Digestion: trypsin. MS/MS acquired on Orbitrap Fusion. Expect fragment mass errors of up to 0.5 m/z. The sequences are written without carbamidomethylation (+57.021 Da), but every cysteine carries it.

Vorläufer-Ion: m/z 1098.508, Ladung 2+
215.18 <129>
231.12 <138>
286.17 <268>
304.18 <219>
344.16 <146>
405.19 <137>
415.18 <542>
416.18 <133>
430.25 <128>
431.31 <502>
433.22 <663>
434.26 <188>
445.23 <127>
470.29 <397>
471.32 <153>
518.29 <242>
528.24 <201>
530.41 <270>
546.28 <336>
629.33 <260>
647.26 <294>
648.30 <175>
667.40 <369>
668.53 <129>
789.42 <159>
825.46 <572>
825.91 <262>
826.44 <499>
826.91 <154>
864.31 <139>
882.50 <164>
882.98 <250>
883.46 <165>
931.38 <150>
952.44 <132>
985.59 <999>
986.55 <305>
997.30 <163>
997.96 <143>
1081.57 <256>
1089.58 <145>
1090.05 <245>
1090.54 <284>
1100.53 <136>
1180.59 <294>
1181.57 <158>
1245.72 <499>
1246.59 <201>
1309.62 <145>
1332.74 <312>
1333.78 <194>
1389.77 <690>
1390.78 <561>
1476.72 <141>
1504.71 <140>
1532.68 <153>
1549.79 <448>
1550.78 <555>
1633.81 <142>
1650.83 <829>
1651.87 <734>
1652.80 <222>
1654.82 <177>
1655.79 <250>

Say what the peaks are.
y4 431.31 | y5 +V 530.41 | y6 +H 667.40 | y8 +GT 825.46 | y9 +C 985.59 | y11 +FI 1245.72 | y12 +S 1332.74 | y13 +G 1389.77 | y14 +C 1549.79 | y15 +T 1650.83 | y15 2+ 825.91 | y16 2+ +I 882.50 | b3 +SDT 304.18 | b4 +E 433.22 | b5 +I 546.28 | b6 +T 647.26 | b8 +CG 864.31 | b16 2+ 883.46 | y10-NH3 1081.57 | y14-NH3 1532.68 | y15-NH3 1633.81 | b3-H2O 286.17 | b4-H2O 415.18 | b5-H2O 528.24 | b6-H2O 629.33 | b7-H2O 789.42 | a4 405.19 | a5 518.29 | prec-H2O 2+ 1089.58 | b4-H2O M+1 416.18 | b4 M+1 434.26 | y6 M+1 668.53 | y9 M+1 986.55 | y11 M+1 1246.59 | y12 M+1 1333.78 | y13 M+1 1390.78 | y15 M+1 1651.87

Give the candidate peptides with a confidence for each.
- SDTEITCGSFICGTHVGQVK | high, 99%

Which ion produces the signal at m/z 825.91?
m/z 825.91 is identified as y15 2+, representing the last 15 residues (TCGSFICGTHVGQVK), charge 2+.

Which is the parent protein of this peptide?
LTD domain-containing protein (Nmar_0616, A9A383), residues 881 to 900.

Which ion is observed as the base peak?
The peak at m/z 985.59 is the ion y9, which here means the last 9 residues (CGTHVGQVK), charge 1+.

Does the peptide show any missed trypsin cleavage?
None present.